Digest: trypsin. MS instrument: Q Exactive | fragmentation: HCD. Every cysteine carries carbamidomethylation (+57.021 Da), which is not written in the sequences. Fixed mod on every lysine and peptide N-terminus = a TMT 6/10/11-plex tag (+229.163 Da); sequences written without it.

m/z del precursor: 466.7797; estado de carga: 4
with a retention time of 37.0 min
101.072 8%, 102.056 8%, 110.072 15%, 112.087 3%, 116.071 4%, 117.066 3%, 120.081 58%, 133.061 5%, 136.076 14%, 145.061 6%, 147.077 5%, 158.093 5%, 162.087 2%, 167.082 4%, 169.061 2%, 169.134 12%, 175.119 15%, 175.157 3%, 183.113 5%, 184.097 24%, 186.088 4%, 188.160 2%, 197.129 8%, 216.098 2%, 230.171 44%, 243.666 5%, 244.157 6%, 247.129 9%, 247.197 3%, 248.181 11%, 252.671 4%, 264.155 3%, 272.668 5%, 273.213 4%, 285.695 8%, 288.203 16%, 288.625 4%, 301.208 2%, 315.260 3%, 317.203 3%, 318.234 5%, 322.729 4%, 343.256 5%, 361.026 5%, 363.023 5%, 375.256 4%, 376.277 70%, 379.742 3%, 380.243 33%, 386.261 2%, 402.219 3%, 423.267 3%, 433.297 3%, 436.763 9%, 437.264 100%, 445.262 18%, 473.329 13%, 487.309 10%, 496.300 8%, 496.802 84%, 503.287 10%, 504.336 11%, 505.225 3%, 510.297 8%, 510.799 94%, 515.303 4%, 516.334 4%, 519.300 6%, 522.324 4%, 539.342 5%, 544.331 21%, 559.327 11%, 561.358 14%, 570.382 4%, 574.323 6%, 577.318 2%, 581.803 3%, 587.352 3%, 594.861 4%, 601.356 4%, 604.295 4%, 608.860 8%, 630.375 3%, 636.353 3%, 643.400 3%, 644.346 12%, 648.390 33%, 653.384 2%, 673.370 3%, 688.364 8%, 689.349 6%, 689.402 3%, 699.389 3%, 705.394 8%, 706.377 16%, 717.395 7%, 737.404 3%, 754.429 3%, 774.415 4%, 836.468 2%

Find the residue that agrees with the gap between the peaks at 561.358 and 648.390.
The spacing of 87.032 matches serine (S), whose residue mass is 87.032.

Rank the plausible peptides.
GKDNFPVSGQK, probability 99%

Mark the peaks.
[(437.26, "b4²⁺"), (510.80, "b5²⁺"), (376.28, "y1"), (120.08, "F immonium"), (230.17, "tag ion"), (380.24, "b3²⁺"), (648.39, "y4"), (544.33, "y3-NH3"), (561.36, "y3"), (169.13, "int(PV-CO)"), (504.34, "y2"), (559.33, "b6²⁺"), (487.31, "y2-NH3"), (101.07, "Q immonium"), (197.13, "int(PV)"), (608.86, "b7²⁺"), (244.16, "y2-NH3²⁺"), (145.06, "int(SG)"), (272.67, "y3-NH3²⁺"), (158.09, "int(GQ-CO)"), (322.73, "b2²⁺"), (186.09, "int(GQ)"), (252.67, "y2²⁺"), (630.38, "y4-H2O"), (117.07, "int(SG-CO)")]